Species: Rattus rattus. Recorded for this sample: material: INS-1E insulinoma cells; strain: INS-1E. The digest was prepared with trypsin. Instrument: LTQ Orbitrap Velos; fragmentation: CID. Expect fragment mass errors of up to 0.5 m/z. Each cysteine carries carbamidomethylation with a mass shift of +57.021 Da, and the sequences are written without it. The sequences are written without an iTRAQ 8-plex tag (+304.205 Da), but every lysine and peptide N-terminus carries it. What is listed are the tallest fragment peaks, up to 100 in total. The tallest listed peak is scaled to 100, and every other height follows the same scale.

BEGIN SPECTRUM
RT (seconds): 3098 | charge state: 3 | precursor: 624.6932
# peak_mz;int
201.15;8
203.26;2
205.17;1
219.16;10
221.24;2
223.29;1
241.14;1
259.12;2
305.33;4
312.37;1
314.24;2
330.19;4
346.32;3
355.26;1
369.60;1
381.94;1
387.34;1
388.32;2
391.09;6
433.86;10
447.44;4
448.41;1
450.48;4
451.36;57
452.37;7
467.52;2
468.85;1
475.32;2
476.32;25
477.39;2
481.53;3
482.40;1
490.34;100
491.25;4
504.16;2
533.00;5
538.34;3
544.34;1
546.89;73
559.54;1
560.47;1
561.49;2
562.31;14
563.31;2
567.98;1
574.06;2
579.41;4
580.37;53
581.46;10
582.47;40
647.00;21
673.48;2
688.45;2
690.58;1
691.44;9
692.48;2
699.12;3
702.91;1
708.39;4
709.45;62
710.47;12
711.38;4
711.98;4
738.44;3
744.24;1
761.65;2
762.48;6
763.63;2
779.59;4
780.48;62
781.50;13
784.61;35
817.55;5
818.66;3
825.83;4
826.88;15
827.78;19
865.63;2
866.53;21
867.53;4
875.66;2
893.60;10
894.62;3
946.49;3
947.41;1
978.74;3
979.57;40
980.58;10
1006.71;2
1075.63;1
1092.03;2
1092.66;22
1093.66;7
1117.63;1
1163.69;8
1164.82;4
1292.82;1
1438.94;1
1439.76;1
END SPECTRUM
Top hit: FTPESLAIEEK
Estimated probability: 0.75
Explained peaks:
451.36 y1
580.37 y2
709.45 y3
893.60 y5
447.44 y5++
546.89 y7++
452.37 b1
779.59 b4
866.53 b5
433.86 b5++
979.57 b6
490.34 b6++
1163.69 b8
582.47 b8++
647.00 b9++
562.31 y2-H2O
691.44 y3-H2O
538.34 y7-H2O++
563.31 y2-H2O iso1
581.46 y2 iso1
710.47 y3 iso1
867.53 b5 iso1
894.62 y5 iso1
980.58 b6 iso1
1164.82 b8 iso1